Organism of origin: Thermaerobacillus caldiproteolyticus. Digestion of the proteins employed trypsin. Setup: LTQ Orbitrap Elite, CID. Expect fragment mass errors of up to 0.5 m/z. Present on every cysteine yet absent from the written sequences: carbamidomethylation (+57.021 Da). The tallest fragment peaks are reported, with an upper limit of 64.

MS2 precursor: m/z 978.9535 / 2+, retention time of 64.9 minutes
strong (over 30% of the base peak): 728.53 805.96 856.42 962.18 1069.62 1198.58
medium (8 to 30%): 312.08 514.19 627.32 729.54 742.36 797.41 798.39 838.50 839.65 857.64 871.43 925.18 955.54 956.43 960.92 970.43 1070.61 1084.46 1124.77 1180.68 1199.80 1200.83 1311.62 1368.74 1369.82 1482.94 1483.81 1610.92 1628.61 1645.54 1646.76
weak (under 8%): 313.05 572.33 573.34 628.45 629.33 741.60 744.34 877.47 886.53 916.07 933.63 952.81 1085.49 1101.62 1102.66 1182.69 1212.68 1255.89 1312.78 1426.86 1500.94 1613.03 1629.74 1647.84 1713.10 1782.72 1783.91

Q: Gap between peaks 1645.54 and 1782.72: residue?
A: Observed difference: 137.18. Matching residue: histidine (H). Residue mass: 137.06.

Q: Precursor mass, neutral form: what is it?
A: Neutral mass: 1955.892 Da; formula: (m/z − 1.00728) × 2.

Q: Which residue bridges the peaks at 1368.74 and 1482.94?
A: The interval measures 114.20 and matches asparagine (N), residue mass 114.04.

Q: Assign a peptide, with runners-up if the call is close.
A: {"WCGANGIENVQTLSDHR": "99%"}

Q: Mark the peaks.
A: y10 = 1198.58, y7 = 856.42, y6 = 728.53, y15^2+ = 805.96, y9 = 1069.62, y2 = 312.08, y12 = 1368.74, y4 = 514.19, y5 = 627.32, y9 iso1 = 1070.61, y7-H2O = 838.50, y13 = 1482.94, b15 = 1645.54, b10-NH3 = 1084.46, y13 iso1 = 1483.81, y6 iso1 = 729.54, y8 = 955.54, b7-NH3 = 742.36, b15-NH3 = 1628.61, y15 = 1610.92, y12 iso1 = 1369.82, y10-H2O = 1180.68, b8-NH3 = 871.43, y11 = 1311.62, b15-NH3 iso1 = 1629.74, y11 iso1 = 1312.78, y5 iso1 = 628.45, b10 = 1101.62, b16 iso1 = 1783.91, b16 = 1782.72, b11-NH3 = 1212.68, b5-NH3 = 572.33, b10-NH3 iso1 = 1085.49

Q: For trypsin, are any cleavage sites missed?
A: No site was missed.

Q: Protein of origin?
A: Thiol peroxidase (tpx, A0A7V9Z4D3), residues 93 to 109.

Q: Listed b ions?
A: b10, b15 and b16.

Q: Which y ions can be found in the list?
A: y2, y4, y5, y6, y7, y8, y9, y10, y11, y12, y13 and y15.